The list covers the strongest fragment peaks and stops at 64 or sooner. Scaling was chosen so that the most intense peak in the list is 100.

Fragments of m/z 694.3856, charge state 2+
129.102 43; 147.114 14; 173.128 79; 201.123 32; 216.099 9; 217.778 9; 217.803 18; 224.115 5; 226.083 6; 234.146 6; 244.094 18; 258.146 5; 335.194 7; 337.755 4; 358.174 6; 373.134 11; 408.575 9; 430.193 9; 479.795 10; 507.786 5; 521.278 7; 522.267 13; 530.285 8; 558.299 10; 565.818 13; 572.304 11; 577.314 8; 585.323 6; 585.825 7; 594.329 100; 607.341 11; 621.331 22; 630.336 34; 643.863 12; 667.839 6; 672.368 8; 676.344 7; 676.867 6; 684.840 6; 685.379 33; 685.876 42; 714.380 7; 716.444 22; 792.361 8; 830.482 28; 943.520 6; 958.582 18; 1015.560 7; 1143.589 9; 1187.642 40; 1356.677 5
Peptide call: TVGGDKNGGTRVVK
Assignment confidence: 99%
Modifications: none; Mass error: -0.9 ppm; Matched intensity: 69%; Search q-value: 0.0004; Source protein: Large ribosomal subunit protein eL6 (Rpl6, P47911); Position in protein: 103-116; Species: Mus musculus; Observed mass: 1386.757 Da; Stretches of unproven order: G4-D5, G8-R11
Assigned peaks:
129.102 43 <y1-H2O>; 147.114 14 <y1>; 173.128 79 <a2>; 201.123 32 <b2>; 216.099 9 <internal GGT>; 217.778 9 <unknown>; 217.803 18 <unknown>; 224.115 5 <unknown>; 226.083 6 <unknown>; 234.146 6 <unknown>; 244.094 18 <unknown>; 258.146 5 <b3>; 335.194 7 <unknown>; 337.755 4 <unknown>; 358.174 6 <internal DKN>; 373.134 11 <unknown>; 408.575 9 <unknown>; 430.193 9 <b5>; 479.795 10 <y9(2+)>; 507.786 5 <unknown>; 521.278 7 <unknown>; 522.267 13 <b11(2+)>; 530.285 8 <unknown>; 558.299 10 <b6>; 565.818 13 <y11(2+)>; 572.304 11 <unknown>; 577.314 8 <unknown>; 585.323 6 <y12-H2O(2+)>; 585.825 7 <y12-NH3(2+)>; 594.329 100 <y12(2+)>; 607.341 11 <unknown>; 621.331 22 <b13(2+)>; 630.336 34 <unknown>; 643.863 12 <y13(2+)>; 667.839 6 <unknown>; 672.368 8 <unknown>; 676.344 7 <unknown>; 676.867 6 <unknown>; 684.840 6 <unknown>; 685.379 33 <prec-H2O(2+)>; 685.876 42 <prec-NH3(2+)>; 714.380 7 <unknown>; 716.444 22 <y7>; 792.361 8 <unknown>; 830.482 28 <y8>; 943.520 6 <unknown>; 958.582 18 <y9>; 1015.560 7 <unknown>; 1143.589 9 <unknown>; 1187.642 40 <y12>; 1356.677 5 <unknown>
Likely also present: NEEATKHLETSK [z=2] - 234.15 is y2, 244.09 is b2, 335.19 is y3, 373.13 is b3, 714.38 is y6, 943.52 is y8

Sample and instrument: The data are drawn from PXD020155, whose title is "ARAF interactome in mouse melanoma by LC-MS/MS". Source species: Mus musculus. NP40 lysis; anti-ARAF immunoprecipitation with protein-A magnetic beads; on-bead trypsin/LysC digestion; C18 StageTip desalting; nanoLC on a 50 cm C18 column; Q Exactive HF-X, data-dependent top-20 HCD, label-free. Sample details: strain: NRAS-mutated mouse melanoma cells; material: cultured melanoma cells; medium: HAM F-12 with 10% fetal bovine serum; extract: anti-ARAF immunoprecipitation, on-bead tryptic digest. Enzyme: trypsin. Acquisition details: instrument Q Exactive HF-X, fragmentation HCD.